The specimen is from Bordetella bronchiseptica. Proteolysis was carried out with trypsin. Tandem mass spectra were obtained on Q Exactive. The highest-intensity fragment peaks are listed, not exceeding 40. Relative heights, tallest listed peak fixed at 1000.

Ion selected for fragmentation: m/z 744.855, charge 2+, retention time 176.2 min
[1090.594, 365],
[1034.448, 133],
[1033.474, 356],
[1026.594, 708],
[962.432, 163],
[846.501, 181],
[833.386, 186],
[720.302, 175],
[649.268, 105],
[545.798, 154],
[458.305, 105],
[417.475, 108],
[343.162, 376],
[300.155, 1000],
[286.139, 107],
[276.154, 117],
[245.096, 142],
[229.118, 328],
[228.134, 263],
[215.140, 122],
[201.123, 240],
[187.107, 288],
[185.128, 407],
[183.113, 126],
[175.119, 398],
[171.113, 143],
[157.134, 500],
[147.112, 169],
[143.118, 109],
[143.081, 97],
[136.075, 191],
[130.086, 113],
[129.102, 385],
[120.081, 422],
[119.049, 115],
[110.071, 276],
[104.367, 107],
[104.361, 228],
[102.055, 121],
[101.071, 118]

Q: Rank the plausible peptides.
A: GGLDLAELADEEEK (prob. 99%)

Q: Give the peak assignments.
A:
imm. E	102.055
y1-H2O	129.102
y1-NH3	130.086
y1	147.112
b3	228.134
y2	276.154
int(GLD)	286.139
int(DLA)	300.155
b4	343.162
y5	649.268
y6	720.302
y7	833.386
y8	962.432
y9	1033.474